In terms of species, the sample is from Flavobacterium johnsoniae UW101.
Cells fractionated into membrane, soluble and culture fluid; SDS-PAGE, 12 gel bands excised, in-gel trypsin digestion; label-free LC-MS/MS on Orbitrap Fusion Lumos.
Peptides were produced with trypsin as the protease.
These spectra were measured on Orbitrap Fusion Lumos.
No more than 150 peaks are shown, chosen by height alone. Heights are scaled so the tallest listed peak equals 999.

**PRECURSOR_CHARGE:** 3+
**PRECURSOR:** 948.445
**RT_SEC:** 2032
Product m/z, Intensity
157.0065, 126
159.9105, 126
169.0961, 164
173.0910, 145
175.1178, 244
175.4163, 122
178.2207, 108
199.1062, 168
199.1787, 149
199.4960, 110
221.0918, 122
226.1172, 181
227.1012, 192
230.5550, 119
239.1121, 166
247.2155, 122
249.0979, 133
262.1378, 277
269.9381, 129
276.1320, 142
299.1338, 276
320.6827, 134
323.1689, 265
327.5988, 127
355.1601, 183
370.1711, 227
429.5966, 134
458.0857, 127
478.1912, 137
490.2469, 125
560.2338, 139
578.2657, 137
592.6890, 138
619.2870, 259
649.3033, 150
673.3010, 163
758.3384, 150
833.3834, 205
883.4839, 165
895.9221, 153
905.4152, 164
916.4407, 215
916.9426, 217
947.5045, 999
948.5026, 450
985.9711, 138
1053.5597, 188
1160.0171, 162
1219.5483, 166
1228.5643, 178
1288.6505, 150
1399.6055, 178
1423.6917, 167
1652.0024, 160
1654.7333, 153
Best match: TASGAPGPAYYQQQADYKIDVELDDK
Reliability: probable, 90%
Modifications: none | Calculated mass: 2842.3297 Da | Bonds covered: 8 of 25 | Protein's organism: Flavobacterium johnsoniae | Neutral mass: 2842.313 Da
Assigned peaks: 262.1378: y2, 299.1338: b4-H2O, 323.1689: internal APGP, 619.2870: y5, 370.1711: b5-H2O, 833.3834: y7, 226.1172: internal GAP, 1228.5643: y21 2+, 1423.6917: y12, 895.9221: y15-NH3 2+, 173.0910: b2, 985.9711: y16 2+, 478.1912: internal QADY, 490.2469: y4